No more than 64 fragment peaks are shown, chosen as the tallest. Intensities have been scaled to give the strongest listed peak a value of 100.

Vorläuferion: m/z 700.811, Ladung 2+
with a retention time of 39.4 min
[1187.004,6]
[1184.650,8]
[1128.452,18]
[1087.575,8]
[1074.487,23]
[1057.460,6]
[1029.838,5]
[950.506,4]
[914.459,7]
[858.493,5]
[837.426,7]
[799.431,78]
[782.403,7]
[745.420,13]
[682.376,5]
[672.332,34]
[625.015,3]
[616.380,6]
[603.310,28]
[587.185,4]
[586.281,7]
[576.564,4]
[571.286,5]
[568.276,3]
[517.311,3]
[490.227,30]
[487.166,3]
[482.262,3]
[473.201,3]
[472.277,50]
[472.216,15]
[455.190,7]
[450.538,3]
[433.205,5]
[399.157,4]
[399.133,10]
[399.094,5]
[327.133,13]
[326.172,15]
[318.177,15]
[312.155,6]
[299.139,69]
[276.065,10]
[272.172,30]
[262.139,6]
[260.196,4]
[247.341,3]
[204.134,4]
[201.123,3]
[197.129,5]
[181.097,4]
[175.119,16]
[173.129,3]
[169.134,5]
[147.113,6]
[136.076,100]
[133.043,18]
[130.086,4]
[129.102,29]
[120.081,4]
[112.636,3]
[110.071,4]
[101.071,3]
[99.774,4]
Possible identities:
- YYC[Carbamidomethyl]DPVLGDNGK, 99%
Intensity explained: 61%; Bonds covered: 9 of 11; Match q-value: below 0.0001; Measured neutral mass: 1399.607 Da; Order not shown by the fragments: P5-V6
Peak identities:
ion	m/z
y1-H2O	129.102
y1-NH3	130.086
immonium C(cam)	133.043
immonium Y	136.076
y1	147.113
int PV-CO	169.134
int PV	197.129
y2	204.134
int C[Carbamidomethyl]D	276.065
a2	299.139
int DPV	312.155
y3	318.177
b2	327.133
y4	433.205
y5-H2O	472.216
y5-NH3	473.201
int PVLGD	482.262
b3	487.166
y5	490.227
y6-NH3	586.281
y6	603.310
y8-NH3	782.403
y8	799.431
y9	914.459
y10-NH3	1057.460
y10	1074.487

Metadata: The sample was sourced from Schistosoma mansoni. Recorded for this sample: material: esophageal fragment; time: adult, 45 days after mouse infection. Digestion was done with trypsin.